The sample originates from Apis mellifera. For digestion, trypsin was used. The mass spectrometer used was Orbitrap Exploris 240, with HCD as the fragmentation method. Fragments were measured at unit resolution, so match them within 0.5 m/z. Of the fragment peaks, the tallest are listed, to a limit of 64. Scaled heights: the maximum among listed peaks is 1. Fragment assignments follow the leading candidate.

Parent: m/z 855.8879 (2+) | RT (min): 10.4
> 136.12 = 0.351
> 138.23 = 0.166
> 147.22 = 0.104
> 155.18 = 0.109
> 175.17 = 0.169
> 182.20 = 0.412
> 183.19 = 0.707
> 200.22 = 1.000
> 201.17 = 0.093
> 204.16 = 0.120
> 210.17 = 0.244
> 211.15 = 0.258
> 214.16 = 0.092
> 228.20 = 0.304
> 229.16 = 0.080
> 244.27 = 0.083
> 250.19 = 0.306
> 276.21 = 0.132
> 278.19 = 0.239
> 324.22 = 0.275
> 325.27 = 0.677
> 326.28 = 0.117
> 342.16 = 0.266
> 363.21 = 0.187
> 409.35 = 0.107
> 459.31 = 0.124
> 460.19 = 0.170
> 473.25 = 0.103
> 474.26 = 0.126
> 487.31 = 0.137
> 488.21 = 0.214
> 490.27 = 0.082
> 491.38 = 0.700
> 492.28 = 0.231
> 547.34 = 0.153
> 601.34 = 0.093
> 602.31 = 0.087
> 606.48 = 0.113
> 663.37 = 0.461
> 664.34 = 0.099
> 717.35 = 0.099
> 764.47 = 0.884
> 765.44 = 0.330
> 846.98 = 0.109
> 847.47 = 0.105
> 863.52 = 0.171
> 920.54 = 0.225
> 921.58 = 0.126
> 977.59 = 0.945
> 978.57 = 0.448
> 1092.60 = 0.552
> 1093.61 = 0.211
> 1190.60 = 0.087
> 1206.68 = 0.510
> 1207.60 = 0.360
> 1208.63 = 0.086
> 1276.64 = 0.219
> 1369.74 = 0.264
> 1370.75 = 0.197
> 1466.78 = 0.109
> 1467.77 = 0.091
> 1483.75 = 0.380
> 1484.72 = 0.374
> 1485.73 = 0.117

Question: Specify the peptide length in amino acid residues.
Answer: 16 amino acid residues.

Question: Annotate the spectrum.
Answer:
136.12	imm(Y)
175.17	y1
200.22	a2
210.17	b2-H2O
211.15	b2-NH3
228.20	b2
276.21	y2
324.22	b3-H2O
325.27	b3-NH3
342.16	b3
363.21	y3
473.25	y4-H2O
474.26	y4-NH3
487.31	b4-H2O
488.21	b4-NH3
491.38	y4
492.28	y4 13C
601.34	b5-H2O
606.48	y5
663.37	y6
664.34	y6 13C
717.35	b6-NH3
764.47	y7
765.44	y7 13C
846.98	precursor-H2O²⁺
863.52	y8
920.54	y9
921.58	y9 13C
977.59	y10
978.57	y10 13C
1092.60	y11
1093.61	y11 13C
1206.68	y12
1207.60	y12 13C
1369.74	y13
1370.75	y13 13C
1466.78	y14-NH3
1467.77	y14-NH3 13C
1483.75	y14
1484.72	y14 13C

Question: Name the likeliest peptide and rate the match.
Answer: QVNYNDGGVTGDQSTR
Match confidence: firm, 99%

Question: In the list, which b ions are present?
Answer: b2 and b3.

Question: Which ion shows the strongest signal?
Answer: The peak at m/z 200.22 is the ion a2, which here means the first 2 residues (QV), charge 1+, minus CO.

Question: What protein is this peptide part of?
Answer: Chromodomain-helicase-DNA-binding protein Mi-2 homolog isoform X1 (552031, A0A7M7IIL5), residues 1326 to 1341; number of other genes with the same peptide: 1.

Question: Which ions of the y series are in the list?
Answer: y1, y2, y3, y4, y5, y6, y7, y8, y9, y10, y11, y12, y13 and y14.